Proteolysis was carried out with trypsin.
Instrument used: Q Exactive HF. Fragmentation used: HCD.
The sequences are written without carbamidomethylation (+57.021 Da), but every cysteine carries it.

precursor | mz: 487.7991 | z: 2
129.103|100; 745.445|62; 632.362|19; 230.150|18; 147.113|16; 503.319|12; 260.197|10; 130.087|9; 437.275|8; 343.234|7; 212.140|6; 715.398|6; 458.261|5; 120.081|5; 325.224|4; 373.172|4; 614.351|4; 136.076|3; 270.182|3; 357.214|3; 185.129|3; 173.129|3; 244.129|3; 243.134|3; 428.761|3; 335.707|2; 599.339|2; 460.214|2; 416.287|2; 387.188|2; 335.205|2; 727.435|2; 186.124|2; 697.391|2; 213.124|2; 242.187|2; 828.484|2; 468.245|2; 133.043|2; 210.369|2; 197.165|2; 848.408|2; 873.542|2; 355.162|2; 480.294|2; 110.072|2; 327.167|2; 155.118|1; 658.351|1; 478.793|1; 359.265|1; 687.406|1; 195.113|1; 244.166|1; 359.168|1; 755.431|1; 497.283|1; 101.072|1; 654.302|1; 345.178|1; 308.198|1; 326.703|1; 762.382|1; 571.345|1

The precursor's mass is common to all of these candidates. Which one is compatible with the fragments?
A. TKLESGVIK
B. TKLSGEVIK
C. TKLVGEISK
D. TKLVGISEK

The answer is A. Ion types: b and y; matched: 13 for A, 11 for B, 8 for C and 8 for D.

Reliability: high, 99%
Annotated peaks: 129.103: y1-H2O; 745.445: y7; 632.362: y6; 230.150: b2; 147.113: y1; 503.319: y5; 260.197: y2; 130.087: y1-NH3; 437.275: y8(2+); 343.234: b3; 212.140: b2-H2O; 715.398: b7; 458.261: KLES internal; 325.224: b3-H2O; 373.172: ESGV internal; 614.351: y6-H2O; 270.182: GVI internal; 357.214: SGVI internal; 244.129: SGV internal; 243.134: LE internal; 428.761: y8-NH3(2+); 416.287: y4; 387.188: LESG internal; 727.435: y7-H2O; 697.391: b7-H2O; 213.124: b2-NH3; 242.187: y2-H2O; 828.484: b8; 873.542: y8; 478.793: prec-H2O(2+); 359.265: y3; 687.406: a7